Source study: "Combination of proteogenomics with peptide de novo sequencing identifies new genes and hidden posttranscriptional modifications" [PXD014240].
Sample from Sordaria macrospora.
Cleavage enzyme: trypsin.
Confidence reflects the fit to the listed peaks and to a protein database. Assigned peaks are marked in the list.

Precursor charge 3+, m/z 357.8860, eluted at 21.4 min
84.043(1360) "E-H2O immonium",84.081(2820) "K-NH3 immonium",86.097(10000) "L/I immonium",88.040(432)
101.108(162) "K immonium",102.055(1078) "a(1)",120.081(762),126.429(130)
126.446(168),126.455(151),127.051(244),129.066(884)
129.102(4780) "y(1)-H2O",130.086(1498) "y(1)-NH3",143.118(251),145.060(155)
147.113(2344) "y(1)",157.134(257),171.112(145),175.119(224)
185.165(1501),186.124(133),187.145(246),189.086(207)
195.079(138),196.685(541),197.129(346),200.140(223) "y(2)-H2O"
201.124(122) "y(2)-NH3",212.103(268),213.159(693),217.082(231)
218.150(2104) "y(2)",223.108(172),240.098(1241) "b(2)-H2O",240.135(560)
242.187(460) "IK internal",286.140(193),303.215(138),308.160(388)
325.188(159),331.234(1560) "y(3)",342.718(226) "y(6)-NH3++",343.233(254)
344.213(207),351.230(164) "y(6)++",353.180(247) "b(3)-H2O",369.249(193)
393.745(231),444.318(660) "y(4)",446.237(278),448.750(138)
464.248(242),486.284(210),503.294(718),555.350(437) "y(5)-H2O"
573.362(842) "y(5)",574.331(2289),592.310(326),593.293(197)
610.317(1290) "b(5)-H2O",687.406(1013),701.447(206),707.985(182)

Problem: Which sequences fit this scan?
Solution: EQIKEILAK (prob. 99%)

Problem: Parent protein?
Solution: HMA domain-containing protein (SMACR_08246, A0A8S8ZQ87), residues 88 to 96.

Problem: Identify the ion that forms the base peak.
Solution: At m/z 86.097: L/I immonium, corresponding to the immonium ion of leucine or isoleucine.

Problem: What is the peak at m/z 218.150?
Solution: m/z 218.150 is y(2): the last 2 residues (AK), charge 1+.